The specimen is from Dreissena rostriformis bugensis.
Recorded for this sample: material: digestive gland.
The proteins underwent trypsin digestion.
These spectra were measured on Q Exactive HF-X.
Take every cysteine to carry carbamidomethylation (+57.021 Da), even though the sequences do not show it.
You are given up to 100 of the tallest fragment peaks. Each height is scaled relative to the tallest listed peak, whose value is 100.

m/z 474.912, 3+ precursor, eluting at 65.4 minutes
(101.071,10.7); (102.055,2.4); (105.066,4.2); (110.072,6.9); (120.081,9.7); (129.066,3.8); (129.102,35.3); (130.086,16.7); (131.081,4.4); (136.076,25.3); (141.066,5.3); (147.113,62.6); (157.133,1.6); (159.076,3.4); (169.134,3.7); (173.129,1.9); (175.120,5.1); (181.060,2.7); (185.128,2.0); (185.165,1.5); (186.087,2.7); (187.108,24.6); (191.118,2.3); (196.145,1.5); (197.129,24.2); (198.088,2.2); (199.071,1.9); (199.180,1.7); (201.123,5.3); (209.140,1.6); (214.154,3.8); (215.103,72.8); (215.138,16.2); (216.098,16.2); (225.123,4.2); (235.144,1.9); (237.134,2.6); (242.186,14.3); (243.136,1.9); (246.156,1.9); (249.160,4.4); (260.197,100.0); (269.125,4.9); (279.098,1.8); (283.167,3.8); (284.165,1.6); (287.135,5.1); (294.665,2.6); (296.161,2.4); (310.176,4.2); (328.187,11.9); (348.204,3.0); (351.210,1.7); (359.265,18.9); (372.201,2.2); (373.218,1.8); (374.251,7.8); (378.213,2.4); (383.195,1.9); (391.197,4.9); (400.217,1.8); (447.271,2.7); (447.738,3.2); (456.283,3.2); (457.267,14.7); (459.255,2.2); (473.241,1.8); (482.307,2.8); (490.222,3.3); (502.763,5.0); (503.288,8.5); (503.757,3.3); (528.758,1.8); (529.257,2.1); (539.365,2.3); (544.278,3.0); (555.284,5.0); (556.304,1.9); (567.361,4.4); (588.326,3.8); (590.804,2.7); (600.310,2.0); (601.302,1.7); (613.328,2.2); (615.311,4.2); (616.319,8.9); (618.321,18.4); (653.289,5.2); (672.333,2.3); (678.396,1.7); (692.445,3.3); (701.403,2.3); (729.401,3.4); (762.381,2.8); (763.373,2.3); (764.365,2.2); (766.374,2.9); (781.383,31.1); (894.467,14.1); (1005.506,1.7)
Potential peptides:
1. ELASQIYDEARK: firm, 99%
PTMs: none
Monoisotopic mass: 1421.7151 Da
Explained intensity: 38%
Protein: RNA helicase (DPMN_135998, A0A9D4JDD9)
Matched peaks:
101.07	Imm-Q
102.06	a1
129.10	y1-H2O
130.09	y1-NH3
136.08	Imm-Y
147.11	y1
215.14	a2
225.12	b2-H2O
243.14	b2
269.13	internal-ASQ-H2O
287.14	internal-ASQ
296.16	b3-H2O
374.25	y3
383.20	b4-H2O
391.20	y6^2+
400.22	internal-LASQ
447.74	y7^2+
502.76	y8-H2O^2+
503.29	y4
529.26	b5
555.28	y9^2+
590.80	y10^2+
600.31	y5-H2O
601.30	y5-NH3
618.32	y5
763.37	y6-H2O
764.37	y6-NH3
781.38	y6
894.47	y7
1005.51	y8-NH3
Looks chimeric with: TNRPFLPIHVVK (3+, m/z 474.29): b2 216.10, b3 372.20, y4 482.31, b5 616.32, y6 692.45, b6 729.40